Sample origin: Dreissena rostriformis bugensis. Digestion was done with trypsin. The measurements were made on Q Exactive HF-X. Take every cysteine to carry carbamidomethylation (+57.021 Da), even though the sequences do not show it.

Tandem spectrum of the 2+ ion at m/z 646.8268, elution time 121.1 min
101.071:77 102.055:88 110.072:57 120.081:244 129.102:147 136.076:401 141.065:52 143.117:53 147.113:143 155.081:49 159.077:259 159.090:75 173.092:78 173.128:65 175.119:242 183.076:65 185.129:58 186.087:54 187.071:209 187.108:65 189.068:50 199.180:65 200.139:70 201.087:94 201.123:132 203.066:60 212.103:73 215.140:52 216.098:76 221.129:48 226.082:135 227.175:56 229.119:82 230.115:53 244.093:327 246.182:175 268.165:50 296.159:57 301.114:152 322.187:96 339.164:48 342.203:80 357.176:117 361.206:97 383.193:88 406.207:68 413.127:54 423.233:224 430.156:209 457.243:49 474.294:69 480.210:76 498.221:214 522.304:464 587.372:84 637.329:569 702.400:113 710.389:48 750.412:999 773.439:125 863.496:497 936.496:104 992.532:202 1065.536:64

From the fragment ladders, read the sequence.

Precursor m/z 646.8268 at 2+ works out to 1291.639 Da neutral mass.

From a start of water plus a proton (19.018), the y ions read from the C-terminal end:
y1 175.119: +156.101 = R
y2 322.187: +147.068 = F
y3 423.233: +101.046 = T
y4 522.304: +99.071 = V
y5 637.329: +115.025 = D
y6 750.412: +113.083 = L/I
y7 863.496: +113.084 = L/I
y8 992.532: +129.036 = E
From: last y ion; to: whole peptide (MH+); difference: 300.11 = a gap that could be H + Y, or N + W

Reading from the N-terminal end, the b series starts at a proton (1.007):
b 187.071: +186.064 = a gap that could be W, or A + D, or E + G
b 301.114: +114.043 = N
b 430.156: +129.042 = E

Sequence with mass gaps: <gap 186.064>NELLDVTFR. Each L may be isoleucine.

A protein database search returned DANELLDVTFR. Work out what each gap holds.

186.064 = DA (calculated 186.064)
The whole peptide comes to 1291.641 Da, against 1291.639 measured.

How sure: very high
Annotation:
175.119	y(1)
322.187	y(2)
423.233	y(3)
522.304	y(4)
637.329	y(5)
750.412	y(6)
863.496	y(7)
992.532	y(8)
187.071	b(2)
301.114	b(3)
430.156	b(4)
406.207	y(3)-NH3
413.127	b(4)-NH3
159.077	a(2)
173.128	int(VT-CO)
186.087	int(AN)
199.180	int(LL-CO)
201.123	int(VT)
216.098	int(NE-CO)
226.082	int(NE-H2O)
227.175	int(LL)
229.119	int(LD)
244.093	int(NE)
339.164	int(NEL-H2O)
342.203	int(LLD)
357.176	int(NEL)
102.055	imm E
120.081	imm F